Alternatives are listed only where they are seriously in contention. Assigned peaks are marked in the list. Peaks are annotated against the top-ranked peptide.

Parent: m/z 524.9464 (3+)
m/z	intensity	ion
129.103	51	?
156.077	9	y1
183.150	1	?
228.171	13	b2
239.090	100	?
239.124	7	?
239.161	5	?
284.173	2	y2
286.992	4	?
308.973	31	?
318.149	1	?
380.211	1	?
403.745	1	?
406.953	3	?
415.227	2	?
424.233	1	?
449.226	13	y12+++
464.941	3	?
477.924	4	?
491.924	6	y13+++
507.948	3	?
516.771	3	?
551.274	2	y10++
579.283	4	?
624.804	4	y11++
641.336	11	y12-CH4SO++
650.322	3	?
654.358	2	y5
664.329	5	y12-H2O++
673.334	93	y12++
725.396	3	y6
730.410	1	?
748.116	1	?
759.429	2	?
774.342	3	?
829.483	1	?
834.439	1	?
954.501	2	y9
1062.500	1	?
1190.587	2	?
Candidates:
1. VKPFM[Oxidation]TGAAEQIKH [99%]
Mods: oxidation on M5
Mass error: +2.8 ppm
Cleavages seen: 9 of 13

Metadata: Sample from Homo sapiens. Fragmentation used: HCD.